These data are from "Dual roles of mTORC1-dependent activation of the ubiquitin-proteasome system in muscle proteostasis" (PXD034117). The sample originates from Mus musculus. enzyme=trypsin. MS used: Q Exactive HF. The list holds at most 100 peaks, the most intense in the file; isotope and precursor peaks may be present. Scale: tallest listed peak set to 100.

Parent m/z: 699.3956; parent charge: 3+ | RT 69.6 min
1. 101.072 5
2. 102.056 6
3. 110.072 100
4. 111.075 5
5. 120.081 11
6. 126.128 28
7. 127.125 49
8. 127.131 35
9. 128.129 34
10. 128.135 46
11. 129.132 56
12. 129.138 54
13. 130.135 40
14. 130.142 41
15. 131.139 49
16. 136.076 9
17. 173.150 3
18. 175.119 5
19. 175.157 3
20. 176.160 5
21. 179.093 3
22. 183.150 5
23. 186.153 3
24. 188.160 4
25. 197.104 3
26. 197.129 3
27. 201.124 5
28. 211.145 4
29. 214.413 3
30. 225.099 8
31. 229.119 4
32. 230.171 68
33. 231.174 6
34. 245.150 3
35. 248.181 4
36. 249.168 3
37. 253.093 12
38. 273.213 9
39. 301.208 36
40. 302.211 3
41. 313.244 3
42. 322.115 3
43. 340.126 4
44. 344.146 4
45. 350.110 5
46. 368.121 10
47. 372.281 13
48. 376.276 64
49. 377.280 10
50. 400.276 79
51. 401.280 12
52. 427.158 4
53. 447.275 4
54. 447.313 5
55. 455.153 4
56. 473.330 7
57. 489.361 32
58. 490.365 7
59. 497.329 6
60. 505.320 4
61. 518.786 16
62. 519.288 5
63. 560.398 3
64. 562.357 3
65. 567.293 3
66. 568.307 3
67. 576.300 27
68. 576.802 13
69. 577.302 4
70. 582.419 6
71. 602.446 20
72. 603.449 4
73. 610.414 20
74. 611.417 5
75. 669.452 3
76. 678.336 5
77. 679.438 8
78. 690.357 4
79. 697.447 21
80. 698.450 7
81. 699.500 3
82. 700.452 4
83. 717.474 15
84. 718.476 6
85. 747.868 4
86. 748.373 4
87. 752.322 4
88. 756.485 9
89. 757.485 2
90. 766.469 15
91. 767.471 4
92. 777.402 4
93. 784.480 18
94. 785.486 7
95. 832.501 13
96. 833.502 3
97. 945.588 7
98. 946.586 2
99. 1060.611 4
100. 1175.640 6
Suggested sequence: (tmt)-AVPLSSHDDLDDILK(tmt) (prob. 99%)
Calculated mass: 2095.1567 Da; Precursor error: +4.0 ppm; Intensity explained: 91%; Cleavages seen: 14 of 14; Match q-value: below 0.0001; Source protein: A-kinase anchor protein 9 (Akap9, Q70FJ1); Location: 1488-1502
Interpreted peaks: 110.072 = imm(H), 400.276 = b2, 230.171 = intact tag, 376.276 = y1, 129.132 = reporter, 129.138 = reporter, 127.125 = reporter, 131.139 = reporter, 128.135 = reporter, 130.142 = reporter, 130.135 = reporter, 301.208 = b1, 127.131 = reporter, 128.129 = reporter, 489.361 = y2, 126.128 = reporter, 576.300 = b9(2+), 697.447 = b5, 602.446 = y3, 610.414 = b4, 784.480 = b6, 518.786 = b8(2+), 717.474 = y4, 766.469 = b6-H2O, 372.281 = a2, 576.802 = b9(2+)+i, 832.501 = y5, 401.280 = b2+i, 253.093 = int. HD, 368.121 = int. HDD, 377.280 = y1+i, 273.213 = a1, 756.485 = a6, 225.099 = int. SH, 679.438 = b5-H2O, 698.450 = b5+i, 945.588 = y6, 490.365 = y2+i, 785.486 = b6+i, 582.419 = a4, 1175.640 = y8, 231.174 = intact tag+i, 718.476 = y4+i, 497.329 = b3, 201.124 = int. LS, 611.417 = b4+i, 519.288 = b8(2+)+i, 111.075 = imm(H)+i, 183.150 = int. PL-CO, 340.126 = int. SHD, 1060.611 = y7, 603.449 = y3+i, 748.373 = b12(2+)+i, 767.471 = b6-H2O+i, 747.868 = b12(2+), 455.153 = int. SHDD, 344.146 = int. DDL, 427.158 = int. SSHD, 690.357 = b11(2+), 577.302 = b9(2+)+2i, 229.119 = int. DL, 211.145 = int. PL, 197.104 = int. SH-CO, 567.293 = b9-H2O(2+), 833.502 = y5+i, 302.211 = b1+i, 669.452 = a5, 197.129 = int. VP, 322.115 = int. SHD-H2O, 946.586 = y6+i, 757.485 = a6+i